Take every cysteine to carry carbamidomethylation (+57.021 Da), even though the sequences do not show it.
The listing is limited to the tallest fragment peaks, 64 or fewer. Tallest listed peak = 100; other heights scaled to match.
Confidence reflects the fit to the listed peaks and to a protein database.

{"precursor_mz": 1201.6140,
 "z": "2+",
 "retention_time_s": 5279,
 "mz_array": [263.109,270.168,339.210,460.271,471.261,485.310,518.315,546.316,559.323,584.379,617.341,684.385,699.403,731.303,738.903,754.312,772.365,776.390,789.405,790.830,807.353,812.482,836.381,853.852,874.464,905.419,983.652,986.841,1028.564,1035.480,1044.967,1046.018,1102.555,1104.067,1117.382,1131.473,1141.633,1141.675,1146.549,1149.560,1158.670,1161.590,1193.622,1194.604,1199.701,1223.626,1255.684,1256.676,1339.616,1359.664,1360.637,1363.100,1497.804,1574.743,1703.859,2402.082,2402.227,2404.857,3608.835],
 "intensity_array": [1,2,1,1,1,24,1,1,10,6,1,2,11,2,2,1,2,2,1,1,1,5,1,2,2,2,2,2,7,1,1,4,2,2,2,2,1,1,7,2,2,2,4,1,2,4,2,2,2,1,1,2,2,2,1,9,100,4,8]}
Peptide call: AQLFVGCEEINISEIDVPIQK
Reliability: 0.99
Runners-up: none found
Modifications: only the fixed ones; Elemental formula: C106H172N26O35S; Precursor mass error: -2.7 ppm; Matched intensity: 62%; Residues the ladder does not order: A1-V5, G6-C7, E9-I10, S13-E14, P18-K21
Ions assigned:
mz,ion
485.310,y(4)
584.379,y(5) +V
699.403,y(6) +D
812.482,y(7) +I
1028.564,y(9) +SE
1141.633,y(10) +I
1255.684,y(11) +N
1497.804,y(13) +EI
559.323,b(5)
776.390,b(7) +GC
905.419,b(8) +E
1703.859,b(15)
2402.227,prec

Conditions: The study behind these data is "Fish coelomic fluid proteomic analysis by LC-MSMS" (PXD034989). Digestion protease: trypsin. Run on timsTOF Pro.